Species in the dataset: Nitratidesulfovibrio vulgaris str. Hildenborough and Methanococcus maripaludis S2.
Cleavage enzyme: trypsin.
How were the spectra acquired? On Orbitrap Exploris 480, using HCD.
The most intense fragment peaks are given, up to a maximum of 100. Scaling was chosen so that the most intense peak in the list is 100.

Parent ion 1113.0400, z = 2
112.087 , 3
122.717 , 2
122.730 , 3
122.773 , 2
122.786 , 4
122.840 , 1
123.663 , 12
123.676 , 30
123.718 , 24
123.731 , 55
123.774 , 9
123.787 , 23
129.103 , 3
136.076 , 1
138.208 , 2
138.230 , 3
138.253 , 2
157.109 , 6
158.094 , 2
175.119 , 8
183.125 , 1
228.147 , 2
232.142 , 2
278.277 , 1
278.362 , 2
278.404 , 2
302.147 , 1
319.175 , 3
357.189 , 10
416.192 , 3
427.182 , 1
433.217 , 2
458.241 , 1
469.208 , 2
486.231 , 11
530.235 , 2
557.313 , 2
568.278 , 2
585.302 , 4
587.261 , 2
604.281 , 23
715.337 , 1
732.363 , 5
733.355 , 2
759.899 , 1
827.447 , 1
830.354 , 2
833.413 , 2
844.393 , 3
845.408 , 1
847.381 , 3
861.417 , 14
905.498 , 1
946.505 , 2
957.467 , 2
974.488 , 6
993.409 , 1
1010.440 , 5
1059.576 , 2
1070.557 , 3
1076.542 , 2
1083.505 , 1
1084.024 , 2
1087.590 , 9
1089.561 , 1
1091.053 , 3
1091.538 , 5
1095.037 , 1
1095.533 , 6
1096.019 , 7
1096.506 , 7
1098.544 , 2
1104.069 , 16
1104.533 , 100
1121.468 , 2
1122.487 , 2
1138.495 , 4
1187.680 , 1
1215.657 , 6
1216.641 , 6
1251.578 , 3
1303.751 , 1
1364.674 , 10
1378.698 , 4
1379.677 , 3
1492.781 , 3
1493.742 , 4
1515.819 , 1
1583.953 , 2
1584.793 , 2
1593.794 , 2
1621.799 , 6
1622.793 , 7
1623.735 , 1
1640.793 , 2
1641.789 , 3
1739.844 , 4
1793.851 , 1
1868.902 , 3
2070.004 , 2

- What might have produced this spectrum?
  RAEEVFELLQYNEGNNSGR [0.99]

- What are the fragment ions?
  175.119,y_1
232.142,y_2
319.175,y_3
433.217,y_4
604.281,y_6
847.381,y_8
1010.440,y_9
1138.495,y_10
1251.578,y_11
1364.674,y_12
1640.793,y_14
1739.844,y_15
1868.902,y_16
228.147,b_2
357.189,b_3
486.231,b_4
585.302,b_5
732.363,b_6
861.417,b_7
974.488,b_8
1087.590,b_9
1215.657,b_10
1378.698,b_11
1492.781,b_12
1621.799,b_13
157.109,y_1-H2O
158.094,y_1-NH3
302.147,y_3-NH3
416.192,y_4-NH3
530.235,y_5-NH3
587.261,y_6-NH3
830.354,y_8-NH3
993.409,y_9-NH3
1121.468,y_10-NH3
1622.793,y_14-H2O
1623.735,y_14-NH3
469.208,b_4-NH3
568.278,b_5-NH3
715.337,b_6-NH3
844.393,b_7-NH3
957.467,b_8-NH3
1070.557,b_9-NH3
458.241,a_4
946.505,a_8
1593.794,a_13
1104.533,prec-NH3++
112.087,imm. R-NH3
136.076,imm. Y
1641.789,y_14 13C